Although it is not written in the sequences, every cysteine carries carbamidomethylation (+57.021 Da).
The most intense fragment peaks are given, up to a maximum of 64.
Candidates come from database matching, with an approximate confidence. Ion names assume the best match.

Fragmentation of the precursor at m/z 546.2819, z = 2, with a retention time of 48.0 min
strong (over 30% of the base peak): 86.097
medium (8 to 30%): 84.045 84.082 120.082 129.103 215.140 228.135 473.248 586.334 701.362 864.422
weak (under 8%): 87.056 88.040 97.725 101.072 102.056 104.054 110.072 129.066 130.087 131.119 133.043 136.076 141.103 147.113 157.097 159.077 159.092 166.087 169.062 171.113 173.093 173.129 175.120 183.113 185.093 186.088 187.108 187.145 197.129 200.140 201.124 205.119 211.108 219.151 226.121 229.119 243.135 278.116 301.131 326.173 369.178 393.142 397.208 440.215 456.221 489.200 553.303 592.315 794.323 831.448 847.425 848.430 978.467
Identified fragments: 86.097 = imm L/I | 87.056 = imm N | 88.040 = imm D | 136.076 = imm Y | 157.097 = internal-PS-CO | 175.120 = y1 | 185.093 = internal-PS | 200.140 = a2 | 201.124 = internal-DL-CO | 211.108 = b2-NH3 | 228.135 = b2 | 229.119 = internal-DL | 278.116 = internal-NY | 326.173 = internal-DLP | 393.142 = internal-NYD | 456.221 = y4-NH3 | 473.248 = y4 | 489.200 = b4-NH3 | 586.334 = y5 | 701.362 = y6 | 864.422 = y7 | 978.467 = y8
Candidate peptides:
* INYDLPSNR 99%
Calculated mass: 1090.5407 Da | Matched intensity: 54% | Cleavages seen: 6 of 8 | Protein: RNA helicase (NEMVEDRAFT_v1g236625, A7RTJ5) | Residues: 351-359 | Protein's organism: Nematostella vectensis | Neutral mass: 1090.549 Da | Order not shown by the fragments: P6-N8

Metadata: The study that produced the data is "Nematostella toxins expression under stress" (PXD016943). Source organism: Nematostella vectensis. Conditions of this sample: material: whole polyps (3 females pooled); strain: North Carolina population; treatment: control (20 °C, normal conditions). Proteins were digested with trypsin. Tandem mass spectra were obtained on Q Exactive by means of HCD fragmentation.